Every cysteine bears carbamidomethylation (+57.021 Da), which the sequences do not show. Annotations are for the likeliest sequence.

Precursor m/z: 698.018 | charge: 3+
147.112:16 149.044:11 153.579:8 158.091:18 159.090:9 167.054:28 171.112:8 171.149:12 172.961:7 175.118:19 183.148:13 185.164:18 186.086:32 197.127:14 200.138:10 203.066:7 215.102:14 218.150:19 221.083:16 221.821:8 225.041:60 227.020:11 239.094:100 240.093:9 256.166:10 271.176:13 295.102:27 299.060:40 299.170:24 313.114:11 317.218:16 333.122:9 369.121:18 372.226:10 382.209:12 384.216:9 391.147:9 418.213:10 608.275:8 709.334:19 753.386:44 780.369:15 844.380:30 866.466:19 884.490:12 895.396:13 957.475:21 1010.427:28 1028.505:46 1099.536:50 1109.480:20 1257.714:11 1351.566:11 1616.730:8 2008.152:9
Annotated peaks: y1 = 147.112, y2-H2O = 200.138, y2 = 218.150, y3 = 317.218, int(ATC) = 333.122, b5-H2O = 382.209, int(CMV) = 391.147, y6 = 709.334, b10-H2O = 753.386, y7 = 780.369, b11-H2O = 866.466, b11 = 884.490, y8 = 895.396, y9 = 1010.427, y10 = 1109.480
Candidate: AGTGLGSAGVIVVDDATCMVAK (confidence 90%)
Modified residues: only the fixed ones
Calculated monoisotopic mass: 2091.0340 Da
Matched intensity: 25%
Order not shown by the fragments: A1-I11, T17-M19

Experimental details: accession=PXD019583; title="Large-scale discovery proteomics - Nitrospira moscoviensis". The material is from Nitrospira moscoviensis. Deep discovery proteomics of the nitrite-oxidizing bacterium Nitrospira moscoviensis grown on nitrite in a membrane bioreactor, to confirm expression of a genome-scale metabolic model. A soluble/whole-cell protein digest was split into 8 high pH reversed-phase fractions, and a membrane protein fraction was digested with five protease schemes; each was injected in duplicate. Recorded for this sample: run type: fraction series; strain: M-1; genome: NZ_CP011801.1; material: cells; medium: NOB mineral salts medium with nitrite; setting: membrane bioreactor, steady state; extract: soluble protein fraction, high pH reversed-phase fractionated; fraction: high pH fraction 8. Digested with trypsin. Source instrument: Q Exactive.